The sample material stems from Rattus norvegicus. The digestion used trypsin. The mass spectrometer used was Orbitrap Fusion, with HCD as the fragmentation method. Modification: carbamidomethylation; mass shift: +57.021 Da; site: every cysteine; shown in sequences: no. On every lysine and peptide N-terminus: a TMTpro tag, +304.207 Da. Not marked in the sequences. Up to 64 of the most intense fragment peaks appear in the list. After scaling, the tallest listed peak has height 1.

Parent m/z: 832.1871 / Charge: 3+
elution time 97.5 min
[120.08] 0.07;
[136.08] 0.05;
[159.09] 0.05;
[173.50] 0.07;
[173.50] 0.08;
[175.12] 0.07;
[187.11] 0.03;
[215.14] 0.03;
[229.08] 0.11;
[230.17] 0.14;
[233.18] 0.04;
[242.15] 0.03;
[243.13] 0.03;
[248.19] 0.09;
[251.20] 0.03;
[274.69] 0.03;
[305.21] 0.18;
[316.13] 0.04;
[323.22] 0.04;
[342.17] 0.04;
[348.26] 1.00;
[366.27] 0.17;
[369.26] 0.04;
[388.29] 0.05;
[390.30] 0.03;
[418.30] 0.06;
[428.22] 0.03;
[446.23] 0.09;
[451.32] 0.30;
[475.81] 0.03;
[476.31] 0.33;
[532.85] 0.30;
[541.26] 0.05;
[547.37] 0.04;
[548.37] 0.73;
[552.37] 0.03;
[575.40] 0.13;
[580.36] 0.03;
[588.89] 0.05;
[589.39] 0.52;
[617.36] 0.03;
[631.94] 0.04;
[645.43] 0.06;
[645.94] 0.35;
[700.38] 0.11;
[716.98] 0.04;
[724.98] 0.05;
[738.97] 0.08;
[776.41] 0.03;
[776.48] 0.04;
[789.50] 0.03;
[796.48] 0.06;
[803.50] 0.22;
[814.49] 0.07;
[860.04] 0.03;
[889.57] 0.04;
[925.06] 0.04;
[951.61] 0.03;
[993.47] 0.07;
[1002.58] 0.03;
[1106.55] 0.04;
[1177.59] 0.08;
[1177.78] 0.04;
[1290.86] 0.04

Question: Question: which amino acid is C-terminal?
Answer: That is lysine (K).

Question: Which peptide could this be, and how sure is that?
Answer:
#1 KVDLIIWEIEVPK | 0.99

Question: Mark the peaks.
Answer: immonium W (159.09) | int EI-CO (215.14) | int EI (243.13) | y2++ (274.69) | tag ion (305.21) | int WE (316.13) | b1++ (369.26) | y1 (451.32) | b3++ (476.31) | b4++ (532.85) | y2 (548.37) | b5++ (589.39) | b6++ (645.94) | b7++ (738.97) | y4 (776.48) | b8++ (803.50) | b9++ (860.04) | y5 (889.57) | b3 (951.61) | b5 (1177.78) | b6 (1290.86)

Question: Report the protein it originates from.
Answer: A-kinase anchor protein 1, mitochondrial (Akap1, O88884), residues 555 to 567.

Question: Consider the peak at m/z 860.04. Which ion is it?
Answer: For m/z 860.04, the assignment is b9++: the first 9 residues (KVDLIIWEI), charge 2+.